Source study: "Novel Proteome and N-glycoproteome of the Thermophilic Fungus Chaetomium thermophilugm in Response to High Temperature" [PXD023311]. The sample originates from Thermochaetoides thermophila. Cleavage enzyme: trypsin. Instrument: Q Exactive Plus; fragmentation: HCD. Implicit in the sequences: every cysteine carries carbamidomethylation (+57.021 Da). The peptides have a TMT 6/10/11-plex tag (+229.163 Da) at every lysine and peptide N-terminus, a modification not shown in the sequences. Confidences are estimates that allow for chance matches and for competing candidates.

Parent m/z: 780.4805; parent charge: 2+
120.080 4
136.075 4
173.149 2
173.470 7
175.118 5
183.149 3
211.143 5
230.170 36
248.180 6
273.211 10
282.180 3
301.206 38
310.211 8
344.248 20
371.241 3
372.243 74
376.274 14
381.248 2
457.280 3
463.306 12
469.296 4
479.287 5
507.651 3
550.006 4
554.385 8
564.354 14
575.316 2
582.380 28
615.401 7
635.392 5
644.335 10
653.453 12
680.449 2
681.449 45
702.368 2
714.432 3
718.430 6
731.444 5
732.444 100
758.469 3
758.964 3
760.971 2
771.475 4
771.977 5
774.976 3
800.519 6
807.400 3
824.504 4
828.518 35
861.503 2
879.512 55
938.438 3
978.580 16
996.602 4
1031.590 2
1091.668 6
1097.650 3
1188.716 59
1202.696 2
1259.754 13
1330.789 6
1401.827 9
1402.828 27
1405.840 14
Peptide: AAPLVFPATSK
Match probability: 99%
Not ruled out: none
Formula: C68[13C]8H124N14[15N]2O18
Monoisotopic mass: 1558.9489 Da
Precursor error: -1.5 ppm
Share of listed intensity explained: 81%
Bonds covered: 10 of 10
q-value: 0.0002
Protein's organism: Chaetomium thermophilum
Precursor neutral mass: 1558.946 Da
Order taken from the database: none
What each peak is: imm. F at 120.08; int(PL-CO) at 183.15; int(PL) at 211.14; cleaved tag at 230.17; a1 at 273.21; int(APL) at 282.18; b1 at 301.21; int(PLV) at 310.21; a2 at 344.25; b2 at 372.24; y1 at 376.27; int(APLV) at 381.25; int(PLVF) at 457.28; y2 at 463.31; b3 at 469.30; a4 at 554.39; y3 at 564.35; b4 at 582.38; y4 at 635.39; a5 at 653.45; b5 at 681.45; y5-H2O at 714.43; y5 at 732.44; precursor-H2O++ at 771.48; precursor-H2O++ 13C at 771.98; a6 at 800.52; b6 at 828.52; y6-H2O at 861.50; y6 at 879.51; y7 at 978.58; b8 at 996.60; y8 at 1091.67; b9 at 1097.65; y9 at 1188.72; y10 at 1259.75